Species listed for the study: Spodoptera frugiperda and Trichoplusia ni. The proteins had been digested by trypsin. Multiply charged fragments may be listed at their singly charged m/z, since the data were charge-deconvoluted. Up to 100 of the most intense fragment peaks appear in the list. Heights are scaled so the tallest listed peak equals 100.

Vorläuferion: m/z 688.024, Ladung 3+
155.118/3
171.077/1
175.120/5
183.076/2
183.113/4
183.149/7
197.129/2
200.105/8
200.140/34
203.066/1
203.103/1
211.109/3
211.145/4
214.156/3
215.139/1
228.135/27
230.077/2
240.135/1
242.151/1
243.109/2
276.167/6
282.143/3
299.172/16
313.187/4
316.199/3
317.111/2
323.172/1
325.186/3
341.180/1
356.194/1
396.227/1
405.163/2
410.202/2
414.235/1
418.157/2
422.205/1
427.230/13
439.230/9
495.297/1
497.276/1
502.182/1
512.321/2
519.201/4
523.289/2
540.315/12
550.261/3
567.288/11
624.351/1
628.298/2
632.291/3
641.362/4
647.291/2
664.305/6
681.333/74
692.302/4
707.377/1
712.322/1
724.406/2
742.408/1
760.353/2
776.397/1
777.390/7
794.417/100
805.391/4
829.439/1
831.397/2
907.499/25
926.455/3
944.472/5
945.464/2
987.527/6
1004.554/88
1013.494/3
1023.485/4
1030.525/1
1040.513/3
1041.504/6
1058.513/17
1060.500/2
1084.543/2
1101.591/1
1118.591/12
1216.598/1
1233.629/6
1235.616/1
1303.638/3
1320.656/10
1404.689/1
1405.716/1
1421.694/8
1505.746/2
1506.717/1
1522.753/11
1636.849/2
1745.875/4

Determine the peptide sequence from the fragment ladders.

The precursor sits at m/z 688.024 with charge 3+, so the neutral mass is 2061.050 Da.

Series: y; read from: C-terminus; start: water plus a proton (19.018):
y1 175.120: +156.102 = R
y2 276.167: +101.047 = T
y3 439.230: +163.063 = Y
y4 567.288: +128.058 = Q
y5 681.333: +114.045 = N
y6 794.417: +113.084 = L/I
y7 907.499: +113.082 = L/I
y8 1004.554: +97.055 = P
y9 1118.591: +114.037 = N
y10 1233.629: +115.038 = D
y11 1320.656: +87.027 = S
y12 1421.694: +101.038 = T
y13 1522.753: +101.059 = T
Going from the last y ion to the whole peptide (MH+): 539.30 = a gap, not read here

b ladder as read from the N-terminus, with a proton (1.007) as the base:
b2 228.135: +227.128 = a gap (could be A + R, or L/I + N, or Q + V, in either order)
b3 299.172: +71.037 = A
b4 427.230: +128.058 = Q
b5 540.315: +113.085 = L/I
b6 641.362: +101.047 = T
b7 742.408: +101.046 = T
b8 829.439: +87.031 = S
b9 944.472: +115.033 = D
b10 1058.513: +114.041 = N

What the steps support is <gap 227.128>AQLTTSDNPLLNQYTR; they leave the rest open. Each L may be isoleucine.

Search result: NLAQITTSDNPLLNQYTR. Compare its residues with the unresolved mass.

The gap of 227.128 is NL, calculated 227.127.
Whole peptide: calculated 2061.049 Da, measured 2061.050.

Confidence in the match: 0.99
What each peak is: {"175.120": "y1+", "183.149": "PL-CO internal", "197.129": "IT-H2O internal", "200.105": "AQ internal", "200.140": "a2+", "203.066": "SD internal", "203.103": "TT internal", "211.109": "b2-NH3+", "211.145": "PL internal", "214.156": "QI-CO internal", "215.139": "IT internal", "228.135": "b2+", "230.077": "DN internal", "242.151": "QI internal", "243.109": "NQ internal", "276.167": "y2+", "282.143": "b3-NH3+", "299.172": "b3+", "313.187": "LAQ internal", "317.111": "SDN internal", "325.186": "NPL internal", "356.194": "LNQ internal", "405.163": "TTSD internal", "410.202": "b4-NH3+", "414.235": "AQIT internal", "418.157": "TSDN internal", "422.205": "y3-NH3+", "427.230": "b4+", "439.230": "y3+", "512.321": "a5+", "523.289": "b5-NH3+", "540.315": "b5+", "550.261": "y4-NH3+", "567.288": "y4+", "641.362": "b6+", "664.305": "y5-NH3+", "681.333": "y5+", "724.406": "b7-H2O+", "742.408": "b7+", "777.390": "y6-NH3+", "794.417": "y6+", "829.439": "b8+", "907.499": "y7+", "926.455": "b9-H2O+", "944.472": "b9+", "987.527": "y8-NH3+", "1004.554": "y8+", "1058.513": "b10+", "1118.591": "y9+", "1216.598": "y10-NH3+", "1233.629": "y10+", "1303.638": "y11-NH3+", "1320.656": "y11+", "1404.689": "y12-NH3+", "1421.694": "y12+", "1522.753": "y13+", "1745.875": "y15-H2O+"}